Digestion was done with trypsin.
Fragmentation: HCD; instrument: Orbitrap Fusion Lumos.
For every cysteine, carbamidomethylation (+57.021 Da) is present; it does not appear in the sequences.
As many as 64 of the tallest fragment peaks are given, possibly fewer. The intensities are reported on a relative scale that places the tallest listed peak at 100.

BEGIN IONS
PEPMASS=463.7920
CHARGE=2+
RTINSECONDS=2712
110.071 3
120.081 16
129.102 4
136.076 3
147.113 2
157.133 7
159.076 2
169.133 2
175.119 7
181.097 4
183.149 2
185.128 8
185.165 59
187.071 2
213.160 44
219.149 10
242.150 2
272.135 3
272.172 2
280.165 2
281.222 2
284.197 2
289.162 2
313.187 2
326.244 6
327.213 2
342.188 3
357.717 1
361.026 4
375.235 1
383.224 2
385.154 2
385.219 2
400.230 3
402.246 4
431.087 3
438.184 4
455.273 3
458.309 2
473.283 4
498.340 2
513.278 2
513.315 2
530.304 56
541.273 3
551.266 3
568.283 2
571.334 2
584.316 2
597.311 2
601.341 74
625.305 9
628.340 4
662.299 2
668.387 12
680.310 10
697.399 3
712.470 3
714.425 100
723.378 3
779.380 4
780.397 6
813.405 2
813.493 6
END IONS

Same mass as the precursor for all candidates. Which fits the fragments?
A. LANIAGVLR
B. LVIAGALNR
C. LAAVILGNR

Best fit: B
b and y ions matched to peaks: 3 for A, 11 for B and 4 for C.

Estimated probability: 99%
Fragment annotation:
175.119: y1+ +R
289.162: y2+ +N
402.246: y3+ +L
473.283: y4+ +A
530.304: y5+ +G
601.341: y6+ +A
714.425: y7+ +I
357.717: y7++
813.493: y8+ +V
213.160: b2+ +LV
326.244: b3+ +I
272.135: y2-NH3+
385.219: y3-NH3+
455.273: y4-H2O+
513.278: y5-NH3+
584.316: y6-NH3+
697.399: y7-NH3+
185.165: a2+
157.133: internal-IA-CO
185.128: internal-IA
242.150: internal-IAG
284.197: internal-VIA
313.187: internal-IAGA